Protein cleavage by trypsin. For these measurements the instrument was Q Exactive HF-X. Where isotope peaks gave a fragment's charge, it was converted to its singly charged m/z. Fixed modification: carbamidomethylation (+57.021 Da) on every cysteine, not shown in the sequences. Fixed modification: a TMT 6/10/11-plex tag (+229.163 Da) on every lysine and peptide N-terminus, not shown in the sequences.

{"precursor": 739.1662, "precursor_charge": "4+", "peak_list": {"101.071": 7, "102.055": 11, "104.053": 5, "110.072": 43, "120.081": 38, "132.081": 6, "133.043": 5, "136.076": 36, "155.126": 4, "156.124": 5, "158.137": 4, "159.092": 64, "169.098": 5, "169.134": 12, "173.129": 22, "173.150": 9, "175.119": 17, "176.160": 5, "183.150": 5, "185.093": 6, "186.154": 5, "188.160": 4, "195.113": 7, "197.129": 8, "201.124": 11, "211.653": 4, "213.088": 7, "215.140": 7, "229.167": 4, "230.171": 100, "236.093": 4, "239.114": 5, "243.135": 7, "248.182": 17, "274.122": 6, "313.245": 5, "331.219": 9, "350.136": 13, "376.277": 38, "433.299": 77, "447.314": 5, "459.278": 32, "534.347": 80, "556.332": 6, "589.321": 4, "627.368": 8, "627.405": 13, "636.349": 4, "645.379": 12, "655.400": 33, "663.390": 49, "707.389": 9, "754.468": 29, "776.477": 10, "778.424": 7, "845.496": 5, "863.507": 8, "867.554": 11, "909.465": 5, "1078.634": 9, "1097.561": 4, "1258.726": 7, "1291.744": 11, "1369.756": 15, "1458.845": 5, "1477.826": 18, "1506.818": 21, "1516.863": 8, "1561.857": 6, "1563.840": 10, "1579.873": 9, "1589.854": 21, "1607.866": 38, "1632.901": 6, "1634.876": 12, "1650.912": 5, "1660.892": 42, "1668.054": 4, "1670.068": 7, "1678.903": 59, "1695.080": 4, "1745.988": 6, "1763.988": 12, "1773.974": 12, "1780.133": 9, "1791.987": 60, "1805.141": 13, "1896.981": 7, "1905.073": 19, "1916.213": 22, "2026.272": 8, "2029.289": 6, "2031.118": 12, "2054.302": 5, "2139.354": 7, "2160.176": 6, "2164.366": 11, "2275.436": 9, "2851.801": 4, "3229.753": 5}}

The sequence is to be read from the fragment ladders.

The neutral mass of the precursor (m/z 739.1662, 4+) is 2952.636 Da.

y-ion series, C-terminus onward, starting at 19.018 (water plus a proton):
y1 376.277: +357.259 = K(+229.16)
y2 433.299: +57.022 = G
y3 534.347: +101.048 = T
y4 663.390: +129.043 = E
y5 776.477: +113.087 = L/I
y6 863.507: +87.030 = S
Beyond the last y ion, up to the whole peptide (MH+): 2090.14 = a gap (residues unknown)

The b-ion series, read from the N-terminus, with a start of 1.007 (one proton):
b1 331.219: +330.212 = T with the terminal +229.16
b2 459.278: +128.059 = Q
b3 556.332: +97.054 = P
b4 655.400: +99.068 = V
b5 754.468: +99.068 = V
b6 867.554: +113.086 = L/I
b? 1369.756: +502.202 = a gap (residues unknown)
b? 1506.818: +137.062 = H
b? 1607.866: +101.048 = T
b? 1678.903: +71.037 = A
b? 1791.987: +113.084 = L/I
b? 1905.073: +113.086 = L/I

b 1905.073 plus y 863.507 differs from the neutral mass plus two protons by 186.07 = W

Result: TQPVVL[502.202]HTALLWSLETGK, incomplete where a mass is shown. Read L as L or I.

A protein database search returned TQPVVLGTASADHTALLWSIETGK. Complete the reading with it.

- GTASAD: calculated 502.202, observed 502.202
The peptide's calculated mass is 2952.633 Da.

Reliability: 99%
Ions assigned: 376.277 (y1), 433.299 (y2), 534.347 (y3), 663.390 (y4), 776.477 (y5), 863.507 (y6), 331.219 (b1), 459.278 (b2), 556.332 (b3), 655.400 (b4), 754.468 (b5), 867.554 (b6), 1369.756 (b12), 1506.818 (b13), 1607.866 (b14), 1678.903 (b15), 1791.987 (b16), 1905.073 (b17), 645.379 (y4-18), 845.496 (y6-18), 1258.726 (y9-17), 1589.854 (b14-18), 1660.892 (b15-18), 1773.974 (b16-18), 2160.176 (b19-18), 627.405 (a4), 1579.873 (a14), 1650.912 (a15), 1763.988 (a16), 169.134 (internal PV-28), 173.129 (internal SI-28), 197.129 (internal PV), 201.124 (internal SI), 215.140 (internal IE-28), 239.114 (internal HT), 243.135 (internal IE), 274.122 (internal WS), 101.071 (immonium Q), 102.055 (immonium E), 110.072 (immonium H), 159.092 (immonium W), 230.171 (tag ion)